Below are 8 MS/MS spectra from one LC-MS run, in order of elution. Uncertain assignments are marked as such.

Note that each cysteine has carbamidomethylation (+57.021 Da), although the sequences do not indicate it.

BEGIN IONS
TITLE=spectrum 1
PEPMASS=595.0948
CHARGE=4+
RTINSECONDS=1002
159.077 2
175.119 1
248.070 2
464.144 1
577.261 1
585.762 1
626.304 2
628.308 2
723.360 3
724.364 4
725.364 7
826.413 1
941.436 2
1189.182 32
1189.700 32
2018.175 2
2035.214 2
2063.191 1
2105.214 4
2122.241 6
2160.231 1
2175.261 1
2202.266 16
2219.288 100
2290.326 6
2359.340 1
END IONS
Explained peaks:
- 175.119: y1 +R
- 2035.214: y18
- 2122.241: y19 +S
- 2219.288: y20 +P
- 2290.326: y21 +A
- 159.077: b2 +SA
- 2018.175: y18-NH3
- 2105.214: y19-NH3
- 2202.266: y20-NH3
- 1189.182: p^2
Possible peptides: {"SAPSTGGVK[Trimethyl]KPHRYRPGTVALR": "15%", "SAPSTGGVKK[Trimethyl]PHRYRPGTVALR": "15%"}
These differ only in where the modification sits.

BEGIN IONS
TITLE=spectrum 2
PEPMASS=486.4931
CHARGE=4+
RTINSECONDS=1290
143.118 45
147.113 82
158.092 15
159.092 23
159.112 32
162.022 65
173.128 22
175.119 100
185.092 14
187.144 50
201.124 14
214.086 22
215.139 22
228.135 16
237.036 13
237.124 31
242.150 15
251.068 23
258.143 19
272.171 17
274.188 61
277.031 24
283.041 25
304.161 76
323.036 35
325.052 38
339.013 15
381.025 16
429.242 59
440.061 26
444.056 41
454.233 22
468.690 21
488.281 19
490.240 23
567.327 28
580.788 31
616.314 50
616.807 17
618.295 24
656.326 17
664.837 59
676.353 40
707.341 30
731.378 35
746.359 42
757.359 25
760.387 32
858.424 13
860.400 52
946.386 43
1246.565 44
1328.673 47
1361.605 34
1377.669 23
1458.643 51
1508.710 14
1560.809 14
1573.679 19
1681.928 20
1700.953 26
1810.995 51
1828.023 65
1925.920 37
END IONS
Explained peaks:
- 175.119: y1 +R
- 304.161: y2 +E
- 946.386: y7
- 158.092: y1-NH3
- 159.092: Imm-W
Possible peptides: {"K[Methyl]IKDPDASKPEDWDER": "35%"}

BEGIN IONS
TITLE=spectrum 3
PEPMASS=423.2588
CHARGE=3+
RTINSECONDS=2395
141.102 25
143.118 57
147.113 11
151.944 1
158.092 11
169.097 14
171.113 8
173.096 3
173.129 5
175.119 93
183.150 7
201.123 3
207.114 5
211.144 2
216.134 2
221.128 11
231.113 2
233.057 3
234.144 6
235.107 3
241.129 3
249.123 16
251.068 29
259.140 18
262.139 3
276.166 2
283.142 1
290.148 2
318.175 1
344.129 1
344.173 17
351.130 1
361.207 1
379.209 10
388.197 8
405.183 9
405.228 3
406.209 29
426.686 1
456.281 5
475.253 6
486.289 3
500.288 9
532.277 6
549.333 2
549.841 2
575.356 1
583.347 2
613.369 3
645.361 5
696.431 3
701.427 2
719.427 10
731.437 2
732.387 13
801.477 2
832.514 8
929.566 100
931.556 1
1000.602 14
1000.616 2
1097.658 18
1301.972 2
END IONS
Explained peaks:
- 147.113: y1 +K
- 234.144: y2 +S
- 719.427: y6
- 832.514: y7 +I
- 929.566: y8 +P
- 1000.602: y9 +A
- 1097.658: y10 +P
- 171.113: b2 +GL
- 216.134: y2-H2O
- 456.281: y8-H2O^2
- 143.118: a2
- 486.289: int(IEK[Methyl]T)
- 583.347: int(PIEK[Methyl]T)
- 696.431: int(PIEK[Methyl]TI)
Possible peptides: {"GLPAPIEK[Methyl]TISK": "80%", "GLPAPIE[Methyl]KTISK": "10%"}
These differ only in where the modification sits.
Protein: Immunoglobulin heavy constant gamma 2 (IGHG2, P01859); Species: Homo sapiens

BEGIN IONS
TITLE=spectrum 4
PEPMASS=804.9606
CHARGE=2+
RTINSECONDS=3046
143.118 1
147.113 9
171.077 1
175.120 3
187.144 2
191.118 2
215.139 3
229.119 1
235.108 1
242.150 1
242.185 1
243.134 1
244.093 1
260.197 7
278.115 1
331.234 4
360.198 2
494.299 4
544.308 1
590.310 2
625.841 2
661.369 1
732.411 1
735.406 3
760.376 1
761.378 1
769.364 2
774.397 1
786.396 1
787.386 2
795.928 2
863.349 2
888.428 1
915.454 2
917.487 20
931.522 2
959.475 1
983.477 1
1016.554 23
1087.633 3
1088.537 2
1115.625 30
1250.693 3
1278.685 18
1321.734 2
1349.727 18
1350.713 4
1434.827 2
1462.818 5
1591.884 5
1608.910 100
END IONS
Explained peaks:
- 147.113: y1 +K
- 260.197: y2 +L
- 331.234: y3 +A
- 494.299: y4 +Y
- 917.487: b8
- 1016.554: b9 +V
- 1115.625: b10 +V
- 1278.685: b11 +Y
- 1349.727: b12 +A
- 1462.818: b13 +L
- 242.185: y2-H2O
- 1087.633: a10
- 1250.693: a11
- 1321.734: a12
- 1608.910: p
- 235.108: int(YA)
Possible peptides: {"RK[Methyl]TVTAMDVVYALK": "30%"}

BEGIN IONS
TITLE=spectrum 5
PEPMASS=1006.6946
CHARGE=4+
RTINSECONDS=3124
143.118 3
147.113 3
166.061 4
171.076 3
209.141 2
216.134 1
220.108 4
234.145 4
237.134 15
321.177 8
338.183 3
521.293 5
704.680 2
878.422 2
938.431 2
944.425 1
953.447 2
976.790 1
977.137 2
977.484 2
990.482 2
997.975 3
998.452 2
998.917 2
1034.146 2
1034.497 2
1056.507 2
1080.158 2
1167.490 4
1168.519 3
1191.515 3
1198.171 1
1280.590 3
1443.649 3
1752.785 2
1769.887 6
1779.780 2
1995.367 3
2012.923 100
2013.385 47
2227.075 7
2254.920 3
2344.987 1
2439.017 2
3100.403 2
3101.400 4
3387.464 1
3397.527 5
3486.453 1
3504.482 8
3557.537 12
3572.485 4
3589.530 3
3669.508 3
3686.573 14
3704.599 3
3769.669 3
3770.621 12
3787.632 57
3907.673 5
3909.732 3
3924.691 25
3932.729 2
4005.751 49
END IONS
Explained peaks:
- 147.113: y1 +K
- 234.145: y2 +S
- 321.177: y3 +S
- 521.293: y5 +SI
- 878.422: y8 +NQD
- 1167.490: y10 +CE
- 1280.590: y11 +I
- 1443.649: y12 +Y
- 1769.887: y15 +LAK[Methyl]
- 1056.507: y18^2 +RAD
- 704.680: y18^3
- 2227.075: y19 +D
- 976.790: y25^3
- 3100.403: y27 +GD
- 1034.146: y27^3
- 3397.527: y29 +CH
- 3557.537: y30 +C
- 3686.573: y31 +E
- 3787.632: y32 +T
- 3924.691: y33 +H
- 237.134: b2 +VH
- 338.183: b3 +T
- 2254.920: b19
- 2439.017: b21 +LA
- 216.134: y2-H2O
- 3669.508: y31-NH3
- 3769.669: y32-H2O
- 3770.621: y32-NH3
- 3907.673: y33-NH3
- 3486.453: b29-NH3
- 3572.485: b30-H2O
- 209.141: a2
- 3101.400: y27 iso1
Possible peptides: {"VHTECCHGDLLECADDRADLAK[Methyl]YICENQDSISSK": "85%"}
Theoretical neutral mass: 4022.7503 Da; Intensity explained: 46%; Protein: Albumin (ALB, P02768); Species: Homo sapiens

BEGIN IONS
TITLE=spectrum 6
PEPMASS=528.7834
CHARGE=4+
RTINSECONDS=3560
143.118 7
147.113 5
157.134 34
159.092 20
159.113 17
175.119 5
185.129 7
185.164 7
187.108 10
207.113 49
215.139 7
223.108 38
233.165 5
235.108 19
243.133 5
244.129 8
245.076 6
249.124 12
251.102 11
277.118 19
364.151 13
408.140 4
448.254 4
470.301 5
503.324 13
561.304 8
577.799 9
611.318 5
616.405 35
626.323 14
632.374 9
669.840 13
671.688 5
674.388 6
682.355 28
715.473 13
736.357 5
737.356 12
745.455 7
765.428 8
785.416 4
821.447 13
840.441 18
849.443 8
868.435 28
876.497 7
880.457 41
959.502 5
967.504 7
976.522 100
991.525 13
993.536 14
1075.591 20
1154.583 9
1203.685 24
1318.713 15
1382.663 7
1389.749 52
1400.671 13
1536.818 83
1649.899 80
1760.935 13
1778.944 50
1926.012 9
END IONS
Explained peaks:
- 175.119: y1 +R
- 737.356: y6
- 976.522: y8 +PK[Methyl]
- 1075.591: y9 +V
- 1203.685: y10 +K
- 1318.713: y11 +D
- 1389.749: y12 +A
- 1536.818: y13 +F
- 1649.899: y14 +L
- 1778.944: y15 +E
- 1926.012: y16 +F
- 671.688: y17^3 +S
- 187.108: b2 +VS
- 959.502: y8-NH3
- 1760.935: y15-H2O
- 765.428: b14-H2O^2
- 159.113: a2
- 207.113: int(SF-CO)
- 215.139: int(EL-CO)
- 235.108: int(SF)
- 243.133: int(EL)
- 244.129: int(DK)
- 249.124: int(FE-CO)
- 277.118: int(FE)
- 364.151: int(SFE)
Possible peptides: {"VSFELFADKVPK[Methyl]TAENFR": "85%"}
Theoretical neutral mass: 2111.1051 Da; Intensity explained: 56%; Protein: Peptidyl-prolyl cis-trans isomerase A (PPIA, P62937); Species: Homo sapiens

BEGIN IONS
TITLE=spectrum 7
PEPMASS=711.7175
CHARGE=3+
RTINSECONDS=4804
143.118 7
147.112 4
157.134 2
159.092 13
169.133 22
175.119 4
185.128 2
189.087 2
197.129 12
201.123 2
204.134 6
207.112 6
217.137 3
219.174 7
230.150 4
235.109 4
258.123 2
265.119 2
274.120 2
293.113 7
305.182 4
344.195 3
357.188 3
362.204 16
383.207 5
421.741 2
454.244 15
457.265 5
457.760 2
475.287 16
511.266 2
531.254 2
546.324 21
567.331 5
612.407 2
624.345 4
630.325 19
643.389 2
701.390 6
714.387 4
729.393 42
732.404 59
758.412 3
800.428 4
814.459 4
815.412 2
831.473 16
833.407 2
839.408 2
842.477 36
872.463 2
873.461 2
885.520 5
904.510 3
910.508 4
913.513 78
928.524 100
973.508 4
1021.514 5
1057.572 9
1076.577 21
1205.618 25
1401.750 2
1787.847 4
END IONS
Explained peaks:
- 147.112: y1 +K
- 204.134: y2 +G
- 305.182: y3 +T
- 362.204: y4 +G
- 475.287: y5 +I
- 546.324: y6 +A
- 732.404: y7 +W
- 831.473: y8 +V
- 928.524: y9 +P
- 1057.572: y10 +E
- 531.254: b4
- 630.325: b5 +V
- 729.393: b6 +V
- 842.477: b7 +L
- 421.741: b7^2
- 913.513: b8 +A
- 457.265: b8^2
- 1076.577: b9 +Y
- 1205.618: b10 +E
- 1401.750: b12 +PV
- 344.195: y4-H2O
- 714.387: y7-H2O
- 910.508: y9-H2O
- 274.120: a2
- 885.520: a8
- 157.134: int(LA-CO)
- 169.133: int(PV-CO)
- 185.128: int(LA)
- 197.129: int(PV)
- 207.112: int(AY-CO)
- 230.150: int(SK[Methyl])
- 235.109: int(AY)
- 258.123: int(WA)
- 265.119: int(YE-CO)
- 293.113: int(YE)
- 383.207: int(PVW)
- 454.244: int(PVWA)
- 567.331: int(PVWAI)
- 159.092: Imm-W
Possible peptides: {"DWSK[Methyl]VVLAYEPVWAIGTGK": "75%", "D[Methyl]WSKVVLAYEPVWAIGTGK": "10%"}
These differ only in where the modification sits.
Protein: Triosephosphate isomerase (TPI1, P60174); Species: Homo sapiens

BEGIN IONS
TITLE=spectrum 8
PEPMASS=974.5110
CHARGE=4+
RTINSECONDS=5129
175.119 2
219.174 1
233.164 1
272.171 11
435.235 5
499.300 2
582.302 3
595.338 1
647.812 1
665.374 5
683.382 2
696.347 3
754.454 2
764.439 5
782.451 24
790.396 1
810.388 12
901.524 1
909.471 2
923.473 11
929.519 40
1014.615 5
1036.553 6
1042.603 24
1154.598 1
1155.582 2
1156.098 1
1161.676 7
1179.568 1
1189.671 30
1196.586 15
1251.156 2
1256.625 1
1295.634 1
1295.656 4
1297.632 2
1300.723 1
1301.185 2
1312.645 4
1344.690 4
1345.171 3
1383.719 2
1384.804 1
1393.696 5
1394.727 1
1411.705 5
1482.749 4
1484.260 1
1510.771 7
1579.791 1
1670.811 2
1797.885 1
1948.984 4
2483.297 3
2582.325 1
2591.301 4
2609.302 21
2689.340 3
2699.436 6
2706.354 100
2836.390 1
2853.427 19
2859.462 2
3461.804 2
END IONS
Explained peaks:
- 175.119: y1 +R
- 272.171: y2 +P
- 435.235: y3 +Y
- 582.302: y4 +F
- 696.347: y5 +N
- 810.388: y6 +N
- 923.473: y7 +L
- 1036.553: y8 +L
- 1196.586: y9 +C
- 1295.656: y10 +V
- 1394.727: y11 +V
- 1797.885: y16
- 1256.625: y22^2
- 2609.302: y23 +P
- 2706.354: y24 +P
- 2853.427: y25 +F
- 499.300: b5
- 683.382: b7 +PS
- 782.451: b8 +V
- 929.519: b9 +F
- 1042.603: b10 +I
- 1189.671: b11 +F
- 595.338: b11^2
- 1251.156: b24^2
- 2699.436: b26 +VV
- 2859.462: b27 +C
- 1179.568: y9-NH3
- 2591.301: y23-H2O
- 2689.340: y24-NH3
- 1345.171: y24-NH3^2
- 2836.390: y25-NH3
- 665.374: b7-H2O
- 764.439: b8-H2O
- 2483.297: b24-H2O
- 754.454: a8
- 901.524: a9
- 1014.615: a10
- 1161.676: a11
Possible peptides: {"RTVAAPSVFIFPPSDEQLK[Methyl]SGTASVVCLLNNFYPR": "75%", "RTVAAPSVFIFPPSDE[Methyl]QLKSGTASVVCLLNNFYPR": "10%"}
These differ only in where the modification sits.
Protein: Immunoglobulin kappa constant (IGKC, P01834); Species: Homo sapiens

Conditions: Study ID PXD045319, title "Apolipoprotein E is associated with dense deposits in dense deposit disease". The sample was obtained from Homo sapiens. FFPE kidney sections; glomeruli laser-microdissected, heat-extracted in Tris/zwittergent, reduced (TCEP), alkylated, trypsin/LysC digested; nanoLC C18 80-min gradient, DDA on Orbitrap Exploris 480 or Q Exactive HF. Sample details: material: laser-microdissected glomeruli (FFPE kidney biopsy); clinical group: C3 glomerulonephritis. Digestion: trypsin.